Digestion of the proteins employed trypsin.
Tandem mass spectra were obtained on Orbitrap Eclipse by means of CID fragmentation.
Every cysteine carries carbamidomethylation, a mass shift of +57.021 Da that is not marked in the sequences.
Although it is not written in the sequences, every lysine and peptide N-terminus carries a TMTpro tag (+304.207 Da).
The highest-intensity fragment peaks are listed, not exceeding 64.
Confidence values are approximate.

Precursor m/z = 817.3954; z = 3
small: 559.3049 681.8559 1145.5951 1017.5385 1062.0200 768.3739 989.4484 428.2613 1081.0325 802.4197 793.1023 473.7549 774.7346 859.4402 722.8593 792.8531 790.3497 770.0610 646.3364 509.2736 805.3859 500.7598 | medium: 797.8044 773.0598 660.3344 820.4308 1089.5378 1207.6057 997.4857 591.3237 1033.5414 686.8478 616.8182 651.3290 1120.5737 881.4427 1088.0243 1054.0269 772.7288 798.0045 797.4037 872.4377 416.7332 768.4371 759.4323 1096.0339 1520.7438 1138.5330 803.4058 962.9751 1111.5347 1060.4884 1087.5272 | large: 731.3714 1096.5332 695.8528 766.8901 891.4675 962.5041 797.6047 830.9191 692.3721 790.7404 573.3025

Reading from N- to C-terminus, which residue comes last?
R (arginine).

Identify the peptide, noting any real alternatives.
NRQENAQSSAAAQTYS[+79.9663]LAR 99%

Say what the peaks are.
y6 = 790.35; y8 +AQ = 989.45; y9 +A = 1060.49; b4 2+ = 416.73; b5 2+ +N = 473.75; b6 +A = 1017.54; b6 2+ = 509.27; b7 +Q = 1145.60; b7 2+ = 573.30; b8 2+ +S = 616.82; b9 2+ +S = 660.33; b10 2+ +A = 695.85; b11 2+ +A = 731.37; b12 2+ +A = 766.89; b13 2+ +Q = 830.92; b14 2+ +T = 881.44; b15 2+ +Y = 962.98; b18 2+ +S[+79.9663]LA = 1138.53; y4-H3PO4 = 428.26; y5-H3PO4 = 591.32; y6-H3PO4 = 692.37; y7-H3PO4 = 820.43; y8-H3PO4 = 891.47; y9-H3PO4 = 962.50; y10-H3PO4 = 1033.54; y11-H3PO4 = 1120.57; y12-H3PO4 = 1207.61; y15-H3PO4 = 1520.74; b6-NH3 2+ = 500.76; b9-H2O 2+ = 651.33; b10-H2O 2+ = 686.85; b11-NH3 2+ = 722.86; b14-H2O 2+ = 872.44; b16-H3PO4 2+ = 997.49; b17-H3PO4 2+ = 1054.03; b18-H3PO4 2+ = 1089.54

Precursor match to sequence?
Error in ppm: -1.1 (calculated m/z 817.3963).